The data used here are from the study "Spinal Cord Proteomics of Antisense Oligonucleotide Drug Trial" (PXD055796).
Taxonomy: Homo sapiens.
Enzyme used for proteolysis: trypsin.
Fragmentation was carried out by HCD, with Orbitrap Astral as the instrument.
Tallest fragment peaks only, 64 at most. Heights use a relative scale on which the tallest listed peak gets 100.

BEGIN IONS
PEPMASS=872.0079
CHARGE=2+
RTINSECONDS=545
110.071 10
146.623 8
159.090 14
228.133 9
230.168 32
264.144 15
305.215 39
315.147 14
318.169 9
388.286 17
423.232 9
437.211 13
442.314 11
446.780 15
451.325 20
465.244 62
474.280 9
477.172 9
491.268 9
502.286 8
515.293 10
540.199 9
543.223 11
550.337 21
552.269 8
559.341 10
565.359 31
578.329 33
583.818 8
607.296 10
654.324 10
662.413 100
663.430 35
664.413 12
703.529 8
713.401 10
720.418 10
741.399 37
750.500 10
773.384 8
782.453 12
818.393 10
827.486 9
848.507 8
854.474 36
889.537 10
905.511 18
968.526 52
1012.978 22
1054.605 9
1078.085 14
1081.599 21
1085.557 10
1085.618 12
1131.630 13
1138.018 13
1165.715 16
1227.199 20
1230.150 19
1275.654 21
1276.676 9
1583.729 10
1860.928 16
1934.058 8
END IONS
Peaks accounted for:
m/z 451.325: y1
m/z 565.359: y2
m/z 662.413: y3
m/z 889.537: y5
m/z 465.244: b1
m/z 578.329: b2
m/z 741.399: b3
m/z 854.474: b4
m/z 968.526: b5
m/z 1081.599: b6
m/z 1275.654: b8-NH3
m/z 550.337: a2
m/z 713.401: a3
m/z 228.133: int LN
m/z 305.215: intact tag
Best candidate: [+304.2071]-C[+57.0215]IYLNIPNK[+304.2071] 0.99
Precursor error: -1.9 ppm | Backbone bonds with an ion: 8 of 8 | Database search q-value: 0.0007 | Protein: N(G),N(G)-dimethylarginine dimethylaminohydrolase 1 (DDAH1, O94760) | Taxon: Homo sapiens | Measured neutral mass: 1742.001 Da | Termini: one end was not made by the enzyme | Order taken from the database: none